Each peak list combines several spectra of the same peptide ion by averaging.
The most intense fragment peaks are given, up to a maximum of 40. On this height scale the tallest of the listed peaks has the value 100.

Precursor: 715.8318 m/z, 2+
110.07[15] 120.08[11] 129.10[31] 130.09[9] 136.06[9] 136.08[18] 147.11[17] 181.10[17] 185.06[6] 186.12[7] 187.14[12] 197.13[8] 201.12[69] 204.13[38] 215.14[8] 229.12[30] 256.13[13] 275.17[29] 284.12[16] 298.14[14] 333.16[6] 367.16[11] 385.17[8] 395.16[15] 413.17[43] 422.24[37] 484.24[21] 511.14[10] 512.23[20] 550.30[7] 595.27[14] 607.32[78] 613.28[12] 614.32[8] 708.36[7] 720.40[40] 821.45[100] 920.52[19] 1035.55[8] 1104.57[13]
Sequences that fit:
  DLS(ph)DVTLGQFAGK [very high]
Modified residues: phosphorylation on S3 | Elemental formula: C59H96N15O24P | Monoisotopic mass: 1429.6490 Da | Source protein: Thiol peroxidase (tpx, P0A862) | Taxon: Escherichia coli | Order not fixed by the main ion series: D1-L2
Interpreted peaks: 120.08 -> F immonium, 129.10 -> y1-H2O, 130.09 -> y1-NH3, 147.11 -> y1, 186.12 -> y2-H2O, 187.14 -> internal TL-CO, 197.13 -> internal TL-H2O, 201.12 -> a2, 204.13 -> y2, 215.14 -> internal TL, 229.12 -> b2, 275.17 -> y3, 298.14 -> b3-H3PO4, 333.16 -> internal GQF, 413.17 -> b4-H3PO4, 422.24 -> y4, 511.14 -> b4, 512.23 -> b5-H3PO4, 550.30 -> y5, 607.32 -> y6, 613.28 -> b6-H3PO4, 720.40 -> y7, 821.45 -> y8, 920.52 -> y9, 1035.55 -> y10, 1104.57 -> y11-H3PO4

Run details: The origin of the sample is Escherichia coli. Peptide fragmentation: HCD.